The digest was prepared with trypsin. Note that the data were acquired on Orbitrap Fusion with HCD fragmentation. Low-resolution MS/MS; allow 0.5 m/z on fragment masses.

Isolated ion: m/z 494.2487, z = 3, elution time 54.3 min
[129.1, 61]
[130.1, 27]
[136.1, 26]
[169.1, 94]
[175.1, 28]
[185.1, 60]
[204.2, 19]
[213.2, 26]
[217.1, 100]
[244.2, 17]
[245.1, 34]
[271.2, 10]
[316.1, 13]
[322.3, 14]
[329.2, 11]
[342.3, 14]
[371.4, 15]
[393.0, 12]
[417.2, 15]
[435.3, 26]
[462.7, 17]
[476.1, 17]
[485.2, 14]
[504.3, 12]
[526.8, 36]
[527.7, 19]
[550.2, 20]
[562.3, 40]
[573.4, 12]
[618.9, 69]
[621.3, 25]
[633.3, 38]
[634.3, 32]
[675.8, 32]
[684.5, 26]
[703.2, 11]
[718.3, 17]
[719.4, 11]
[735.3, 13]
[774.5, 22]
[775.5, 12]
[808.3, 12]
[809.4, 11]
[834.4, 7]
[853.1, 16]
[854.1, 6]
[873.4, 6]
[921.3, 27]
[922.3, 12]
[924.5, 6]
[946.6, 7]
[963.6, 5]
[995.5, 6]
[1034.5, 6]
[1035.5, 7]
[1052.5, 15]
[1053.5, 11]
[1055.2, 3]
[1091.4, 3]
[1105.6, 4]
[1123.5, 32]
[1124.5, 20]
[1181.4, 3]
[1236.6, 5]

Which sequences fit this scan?
  LMIAMLDRDMSGK, probability 99%

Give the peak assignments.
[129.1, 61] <y1-H2O>
[130.1, 27] <unknown>
[136.1, 26] <unknown>
[169.1, 94] <unknown>
[175.1, 28] <unknown>
[185.1, 60] <unknown>
[204.2, 19] <y2>
[213.2, 26] <unknown>
[217.1, 100] <a2>
[244.2, 17] <unknown>
[245.1, 34] <b2>
[271.2, 10] <unknown>
[316.1, 13] <unknown>
[322.3, 14] <unknown>
[329.2, 11] <unknown>
[342.3, 14] <unknown>
[371.4, 15] <unknown>
[393.0, 12] <unknown>
[417.2, 15] <unknown>
[435.3, 26] <unknown>
[462.7, 17] <unknown>
[476.1, 17] <unknown>
[485.2, 14] <unknown>
[504.3, 12] <unknown>
[526.8, 36] <y9^2>
[527.7, 19] <unknown>
[550.2, 20] <unknown>
[562.3, 40] <y10^2>
[573.4, 12] <unknown>
[618.9, 69] <y11^2>
[621.3, 25] <unknown>
[633.3, 38] <unknown>
[634.3, 32] <unknown>
[675.8, 32] <unknown>
[684.5, 26] <y12^2>
[703.2, 11] <unknown>
[718.3, 17] <unknown>
[719.4, 11] <unknown>
[735.3, 13] <unknown>
[774.5, 22] <unknown>
[775.5, 12] <unknown>
[808.3, 12] <y7>
[809.4, 11] <unknown>
[834.4, 7] <unknown>
[853.1, 16] <unknown>
[854.1, 6] <unknown>
[873.4, 6] <unknown>
[921.3, 27] <y8>
[922.3, 12] <y8 isotope>
[924.5, 6] <unknown>
[946.6, 7] <unknown>
[963.6, 5] <unknown>
[995.5, 6] <unknown>
[1034.5, 6] <y9-H2O>
[1035.5, 7] <y9-NH3>
[1052.5, 15] <y9>
[1053.5, 11] <y9 isotope>
[1055.2, 3] <unknown>
[1091.4, 3] <unknown>
[1105.6, 4] <y10-H2O>
[1123.5, 32] <y10>
[1124.5, 20] <y10 isotope>
[1181.4, 3] <unknown>
[1236.6, 5] <y11>

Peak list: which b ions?
b2.

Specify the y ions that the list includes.
y2, y7, y8, y9, y10, y11 and y12.

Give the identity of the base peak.
m/z: 217.1 | Ion: a2 | Description: the first 2 residues (LM), charge 1+, minus CO

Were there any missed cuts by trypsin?
1: after R8.